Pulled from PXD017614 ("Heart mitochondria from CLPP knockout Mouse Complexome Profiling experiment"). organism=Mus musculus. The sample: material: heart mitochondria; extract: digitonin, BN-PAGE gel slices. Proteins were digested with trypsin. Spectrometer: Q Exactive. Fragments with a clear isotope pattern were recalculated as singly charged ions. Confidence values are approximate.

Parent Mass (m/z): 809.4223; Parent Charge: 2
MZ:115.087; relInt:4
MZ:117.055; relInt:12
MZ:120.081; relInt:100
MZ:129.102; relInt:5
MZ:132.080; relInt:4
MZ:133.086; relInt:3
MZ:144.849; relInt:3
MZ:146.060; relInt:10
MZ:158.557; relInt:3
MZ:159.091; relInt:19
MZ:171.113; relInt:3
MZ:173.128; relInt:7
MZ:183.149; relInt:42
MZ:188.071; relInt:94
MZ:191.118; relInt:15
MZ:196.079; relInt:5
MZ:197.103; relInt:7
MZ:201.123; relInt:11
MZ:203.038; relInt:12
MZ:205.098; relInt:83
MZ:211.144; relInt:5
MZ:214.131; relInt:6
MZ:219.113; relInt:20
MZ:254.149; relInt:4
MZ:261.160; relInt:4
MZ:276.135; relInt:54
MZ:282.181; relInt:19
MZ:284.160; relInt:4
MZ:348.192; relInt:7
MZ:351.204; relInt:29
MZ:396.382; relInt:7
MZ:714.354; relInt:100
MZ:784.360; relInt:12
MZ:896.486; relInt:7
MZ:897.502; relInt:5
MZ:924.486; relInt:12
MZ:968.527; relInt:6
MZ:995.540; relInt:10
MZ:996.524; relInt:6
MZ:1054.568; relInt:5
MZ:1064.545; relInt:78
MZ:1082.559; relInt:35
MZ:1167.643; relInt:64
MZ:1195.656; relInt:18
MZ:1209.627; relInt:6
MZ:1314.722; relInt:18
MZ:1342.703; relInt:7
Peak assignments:
120.081 → Imm-F
159.091 → Imm-W
173.128 → internal SI-CO
183.149 → internal PI-CO
191.118 → internal FA-CO
197.103 → b2-NH3
201.123 → internal SI
205.098 → y1
211.144 → internal PI
214.131 → b2
219.113 → internal FA
261.160 → internal IF
276.135 → y2
282.181 → internal PIA
348.192 → internal SIF
714.354 → b7
924.486 → b9
995.540 → b10
1054.568 → a11
1064.545 → b11-H2O
1082.559 → b11
1167.643 → a12
1195.656 → b12
1314.722 → a13
1342.703 → b13
Match: GRPTSTNPIASIFAW
Conf.: 99%
Alternative assignments: none in contention
Formula: C74H112N20O21
Calculated monoisotopic mass: 1616.8311 Da
Cleavages seen: 8 of 14
Source protein: Isocitrate dehydrogenase [NADP], mitochondrial (Idh2, P54071)
Organism: Mus musculus
Cleavage: one end was not made by the enzyme
Stretches of unproven order: G1-R2, P3-N7, P8-I9